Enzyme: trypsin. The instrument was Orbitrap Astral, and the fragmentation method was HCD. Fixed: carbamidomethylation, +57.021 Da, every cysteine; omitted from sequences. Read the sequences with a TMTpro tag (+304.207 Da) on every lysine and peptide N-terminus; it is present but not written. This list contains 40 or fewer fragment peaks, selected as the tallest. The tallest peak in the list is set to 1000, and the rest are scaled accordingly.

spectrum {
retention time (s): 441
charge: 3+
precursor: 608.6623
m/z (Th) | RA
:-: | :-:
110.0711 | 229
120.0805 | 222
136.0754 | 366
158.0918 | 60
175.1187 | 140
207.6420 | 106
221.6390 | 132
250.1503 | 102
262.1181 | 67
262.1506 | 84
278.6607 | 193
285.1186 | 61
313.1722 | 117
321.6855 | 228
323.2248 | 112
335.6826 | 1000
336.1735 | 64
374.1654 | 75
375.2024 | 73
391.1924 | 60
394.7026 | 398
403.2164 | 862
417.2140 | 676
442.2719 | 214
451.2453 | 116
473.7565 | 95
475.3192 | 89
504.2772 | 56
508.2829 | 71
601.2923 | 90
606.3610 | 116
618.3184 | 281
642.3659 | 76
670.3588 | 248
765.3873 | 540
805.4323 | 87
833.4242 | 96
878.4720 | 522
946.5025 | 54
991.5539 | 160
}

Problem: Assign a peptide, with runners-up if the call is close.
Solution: HGGNYLLFNLSER
Conf.: very strong

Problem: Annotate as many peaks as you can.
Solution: [(175.1187, "y1"), (391.1924, "y3"), (504.2772, "y4"), (618.3184, "y5"), (765.3873, "y6"), (878.4720, "y7"), (991.5539, "y8"), (442.2719, "b1"), (221.6390, "b1(2+)"), (250.1503, "b2(2+)"), (278.6607, "b3(2+)"), (670.3588, "b4"), (335.6826, "b4(2+)"), (833.4242, "b5"), (417.2140, "b5(2+)"), (946.5025, "b6"), (473.7565, "b6(2+)"), (158.0918, "y1-NH3"), (374.1654, "y3-NH3"), (601.2923, "y5-NH3"), (642.3659, "a4"), (262.1181, "FN internal"), (375.2024, "LFN internal"), (110.0711, "H immonium"), (120.0805, "F immonium"), (136.0754, "Y immonium")]

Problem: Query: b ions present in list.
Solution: b1, b2, b3, b4, b5 and b6.